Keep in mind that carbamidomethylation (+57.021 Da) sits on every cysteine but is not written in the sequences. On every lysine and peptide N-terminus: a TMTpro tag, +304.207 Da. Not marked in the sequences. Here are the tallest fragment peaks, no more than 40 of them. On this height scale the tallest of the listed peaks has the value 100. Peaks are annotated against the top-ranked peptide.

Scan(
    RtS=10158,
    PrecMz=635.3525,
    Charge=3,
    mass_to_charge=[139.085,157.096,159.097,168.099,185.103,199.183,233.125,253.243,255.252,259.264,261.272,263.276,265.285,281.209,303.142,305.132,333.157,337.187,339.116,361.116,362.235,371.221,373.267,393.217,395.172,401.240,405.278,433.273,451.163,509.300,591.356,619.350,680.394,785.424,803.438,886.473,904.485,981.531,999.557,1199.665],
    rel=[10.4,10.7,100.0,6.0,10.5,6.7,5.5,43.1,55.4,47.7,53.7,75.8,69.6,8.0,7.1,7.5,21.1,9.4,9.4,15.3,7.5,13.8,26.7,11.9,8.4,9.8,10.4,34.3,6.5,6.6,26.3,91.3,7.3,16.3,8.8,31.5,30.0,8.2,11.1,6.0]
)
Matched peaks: {"b(1)+": 362.24, "a(2)+": 405.28, "b(2)+": 433.27, "a(3)+": 591.36, "b(3)+": 619.35, "b(5)-H2O+": 785.42, "b(5)+": 803.44, "b(6)-H2O+": 886.47, "b(6)+": 904.49, "b(7)-H2O+": 999.56, "b(9)-H2O+": 1199.67}
Call: GAWPSTLLSVQNVID
Estimated probability: 85%
PTMs: only the fixed ones; Error: -1.0 ppm; Share of listed intensity explained: 29%; Bond coverage: 5 of 14; From protein: Cathepsin Z (ctsz, Q9EPP7); Position in protein: 113-127; Species: Cricetulus griseus; Measured neutral mass: 1903.036 Da; Specificity: one end was not made by the enzyme; Residues the ladder does not order: P4-S5, L7-D15

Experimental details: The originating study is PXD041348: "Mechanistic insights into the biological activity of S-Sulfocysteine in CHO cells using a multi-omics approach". The material is from Cricetulus griseus. The sample: run type: fraction series; strain: CHO-K1 GS; material: cells; extract: tryptic peptides, high pH reversed-phase fraction; fraction: fraction 3. Proteolysis was carried out with trypsin. MS/MS acquired on timsTOF Pro.